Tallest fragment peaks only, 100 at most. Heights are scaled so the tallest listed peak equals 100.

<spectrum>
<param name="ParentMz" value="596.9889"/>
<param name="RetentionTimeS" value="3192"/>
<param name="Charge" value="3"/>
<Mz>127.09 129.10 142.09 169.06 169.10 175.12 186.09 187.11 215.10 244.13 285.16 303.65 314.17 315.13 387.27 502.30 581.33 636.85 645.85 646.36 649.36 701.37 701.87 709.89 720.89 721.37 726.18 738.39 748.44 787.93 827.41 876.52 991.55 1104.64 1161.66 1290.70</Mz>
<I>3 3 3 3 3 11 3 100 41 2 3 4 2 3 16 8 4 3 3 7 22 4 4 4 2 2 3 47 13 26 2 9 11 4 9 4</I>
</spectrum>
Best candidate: DVVGQEGLDKVFDVLR
Posterior probability: 99%
Mass error: +1.7 ppm
Neutral mass: 1787.945 Da
Explained peaks: 175.12 = y1 | 387.27 = y3 | 502.30 = y4 | 649.36 = y5 | 748.44 = y6 | 876.52 = y7 | 991.55 = y8 | 1104.64 = y9 | 1161.66 = y10 | 581.33 = y10++ | 1290.70 = y11 | 645.85 = y11++ | 709.89 = y12++ | 738.39 = y13++ | 787.93 = y14++ | 215.10 = b2 | 314.17 = b3 | 636.85 = y11-H2O++ | 701.37 = y12-NH3++ | 187.11 = a2 | 186.09 = int GQ | 244.13 = int DK | 285.16 = int VGQ | 315.13 = int GQE | 701.87 = y12-NH3++ M+1

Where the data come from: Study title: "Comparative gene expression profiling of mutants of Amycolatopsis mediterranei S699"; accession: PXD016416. Source species: Amycolatopsis mediterranei S699. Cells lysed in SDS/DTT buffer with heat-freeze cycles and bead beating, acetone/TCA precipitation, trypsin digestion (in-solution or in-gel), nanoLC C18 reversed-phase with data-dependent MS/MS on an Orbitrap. Conditions of this sample: material: cells. Peptides were produced with trypsin as the protease. For these measurements the instrument was Q Exactive.